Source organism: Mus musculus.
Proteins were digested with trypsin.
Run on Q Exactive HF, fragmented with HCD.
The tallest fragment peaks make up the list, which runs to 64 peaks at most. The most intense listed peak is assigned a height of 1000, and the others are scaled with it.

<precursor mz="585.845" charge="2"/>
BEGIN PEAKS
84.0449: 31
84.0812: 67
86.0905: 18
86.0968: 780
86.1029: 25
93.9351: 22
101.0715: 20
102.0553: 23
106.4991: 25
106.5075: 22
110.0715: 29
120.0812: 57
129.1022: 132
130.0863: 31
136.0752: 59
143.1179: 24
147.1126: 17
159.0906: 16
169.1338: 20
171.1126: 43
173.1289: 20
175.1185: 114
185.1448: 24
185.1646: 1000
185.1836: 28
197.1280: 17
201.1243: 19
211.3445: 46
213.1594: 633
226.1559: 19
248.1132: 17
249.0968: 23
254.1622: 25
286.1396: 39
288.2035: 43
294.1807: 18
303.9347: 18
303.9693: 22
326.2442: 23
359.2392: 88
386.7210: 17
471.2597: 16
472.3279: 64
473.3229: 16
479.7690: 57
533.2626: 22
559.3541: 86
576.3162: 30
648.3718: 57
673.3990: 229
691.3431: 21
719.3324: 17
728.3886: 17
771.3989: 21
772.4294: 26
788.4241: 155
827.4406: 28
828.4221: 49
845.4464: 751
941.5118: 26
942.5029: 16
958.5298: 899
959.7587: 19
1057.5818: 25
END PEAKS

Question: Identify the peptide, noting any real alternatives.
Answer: LVLGDNSLAIR
Certainty: 0.99
Not ruled out: nothing close

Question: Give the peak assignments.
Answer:
86.0968  imm. L/I
143.1179  internal LG-CO
171.1126  internal LG
173.1289  internal SL-CO
175.1185  y1+
185.1646  a2+
201.1243  internal SL
213.1594  b2+
286.1396  internal LGD
288.2035  y2+
326.2442  b3+
359.2392  y3+
471.2597  y9-NH3++
472.3279  y4+
479.7690  y9++
559.3541  y5+
673.3990  y6+
771.3989  y7-NH3+
788.4241  y7+
827.4406  y8-H2O+
828.4221  y8-NH3+
845.4464  y8+
941.5118  y9-NH3+
958.5298  y9+